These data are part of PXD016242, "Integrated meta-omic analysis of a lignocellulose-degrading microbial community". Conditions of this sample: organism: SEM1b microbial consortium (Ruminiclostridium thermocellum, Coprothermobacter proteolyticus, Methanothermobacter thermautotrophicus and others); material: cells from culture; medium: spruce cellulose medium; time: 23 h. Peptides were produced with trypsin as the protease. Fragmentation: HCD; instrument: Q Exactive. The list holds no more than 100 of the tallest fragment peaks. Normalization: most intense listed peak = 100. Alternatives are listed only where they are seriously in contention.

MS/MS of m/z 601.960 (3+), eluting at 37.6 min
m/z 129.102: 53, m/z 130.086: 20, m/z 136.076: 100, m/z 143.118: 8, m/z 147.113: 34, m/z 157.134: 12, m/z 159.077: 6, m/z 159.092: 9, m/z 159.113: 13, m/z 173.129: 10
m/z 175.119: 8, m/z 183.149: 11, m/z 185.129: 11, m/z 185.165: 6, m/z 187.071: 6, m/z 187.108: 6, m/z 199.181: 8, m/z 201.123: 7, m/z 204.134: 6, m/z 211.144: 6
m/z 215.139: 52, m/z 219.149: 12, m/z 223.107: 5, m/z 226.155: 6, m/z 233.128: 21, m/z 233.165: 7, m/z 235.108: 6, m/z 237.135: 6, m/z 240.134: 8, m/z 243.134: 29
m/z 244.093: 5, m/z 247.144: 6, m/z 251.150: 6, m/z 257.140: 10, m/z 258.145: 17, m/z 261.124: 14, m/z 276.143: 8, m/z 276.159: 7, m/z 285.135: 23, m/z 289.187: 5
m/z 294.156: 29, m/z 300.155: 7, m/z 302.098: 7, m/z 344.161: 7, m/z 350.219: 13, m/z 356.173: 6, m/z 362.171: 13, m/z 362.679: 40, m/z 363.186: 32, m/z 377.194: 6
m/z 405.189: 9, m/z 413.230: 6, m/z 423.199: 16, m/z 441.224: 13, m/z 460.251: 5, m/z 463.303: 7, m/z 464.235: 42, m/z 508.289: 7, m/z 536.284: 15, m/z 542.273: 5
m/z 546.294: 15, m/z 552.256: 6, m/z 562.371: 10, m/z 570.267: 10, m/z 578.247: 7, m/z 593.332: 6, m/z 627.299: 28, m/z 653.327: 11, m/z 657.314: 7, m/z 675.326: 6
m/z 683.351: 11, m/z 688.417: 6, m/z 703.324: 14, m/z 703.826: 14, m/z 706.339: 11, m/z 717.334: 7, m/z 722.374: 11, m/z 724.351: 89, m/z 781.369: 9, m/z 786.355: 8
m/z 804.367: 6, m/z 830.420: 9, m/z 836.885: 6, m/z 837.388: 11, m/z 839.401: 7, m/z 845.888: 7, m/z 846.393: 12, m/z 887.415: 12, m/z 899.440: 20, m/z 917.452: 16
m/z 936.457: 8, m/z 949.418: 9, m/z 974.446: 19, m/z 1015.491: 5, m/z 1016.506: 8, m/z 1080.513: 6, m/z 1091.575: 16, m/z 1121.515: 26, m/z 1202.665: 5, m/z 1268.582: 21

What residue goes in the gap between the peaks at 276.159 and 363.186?
The gap is 87.027, which matches serine (S), residue mass 87.032.

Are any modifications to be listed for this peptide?
No modification to report.

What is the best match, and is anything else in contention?
IEGVHFFSYPYTSEK
Probability: 99%
Close rivals: none in contention

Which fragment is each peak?
y1-H2O	129.102
y1-NH3	130.086
immonium Y	136.076
y1	147.113
internal EG-CO	159.077
internal EG	187.071
a2	215.139
internal YP-CO	233.128
internal FS	235.108
internal VH	237.135
b2	243.134
internal HF-CO	257.140
y2-H2O	258.145
internal YP	261.124
y2	276.159
internal HF	285.135
internal GVH	294.156
b3	300.155
internal PYT-H2O	344.161
internal PYT	362.171
y6^2	362.679
y3	363.186
internal EGVH	423.199
internal GVHF	441.224
y4	464.235
a5	508.289
b5	536.284
y9-H2O^2	552.256
internal PYTSE	578.247
y5	627.299
b6	683.351
y11^2	703.324
y11^2 isotope	703.826
y6-H2O	706.339
y6	724.351
y13^2	781.369
b7	830.420
y14-H2O^2	836.885
y14-H2O^2 isotope	837.388
y14^2	845.888
y14^2 isotope	846.393
y7	887.415
b8-H2O	899.440
b8	917.452
y8	974.446
b9	1080.513
y9	1121.515
y10	1268.582

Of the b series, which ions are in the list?
b2, b3, b5, b6, b7, b8 and b9.

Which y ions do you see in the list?
y1, y2, y3, y4, y5, y6, y7, y8, y9, y10, y11, y13 and y14.

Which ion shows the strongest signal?
Ion: immonium Y. m/z: 136.076. Corresponds to the immonium ion of tyrosine.

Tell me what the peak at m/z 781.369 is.
The ion y13^2 accounts for m/z 781.369: the last 13 residues (GVHFFSYPYTSEK), charge 2+.